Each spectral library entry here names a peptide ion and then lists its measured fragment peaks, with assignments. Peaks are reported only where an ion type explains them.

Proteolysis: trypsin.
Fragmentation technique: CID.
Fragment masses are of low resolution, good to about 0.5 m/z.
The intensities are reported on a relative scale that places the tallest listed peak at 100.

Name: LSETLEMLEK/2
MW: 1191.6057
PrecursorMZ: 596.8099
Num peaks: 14
276.0 10 y(2)
312.1 6 b(3)-H2O
389.1 7 y(3)
496.8 20 y(8) 2+
520.3 9 y(4)
540.4 8 y(9) 2+
544.2 7 b(5)
587.9 100 precursor-H2O 2+
649.3 22 y(5)
762.4 13 y(6)
863.5 24 y(7)
992.5 33 y(8)
993.6 8 y(8) M+1
1079.5 8 y(9)
Match probability: 99%

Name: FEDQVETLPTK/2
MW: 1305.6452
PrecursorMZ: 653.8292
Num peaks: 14
277.0 9 b(2)
345.2 20 y(3)
503.2 13 b(4)-NH3
559.3 10 y(5)
619.3 13 b(5)
644.5 100 precursor-H2O 2+
688.4 23 y(6)
787.1 54 y(7)
788.0 25 y(7) M+1
849.5 9 b(7)
944.5 13 b(8)-H2O
945.4 10 b(8)-H2O M+1
962.4 12 b(8)
1030.5 31 y(9)
Match probability: 99%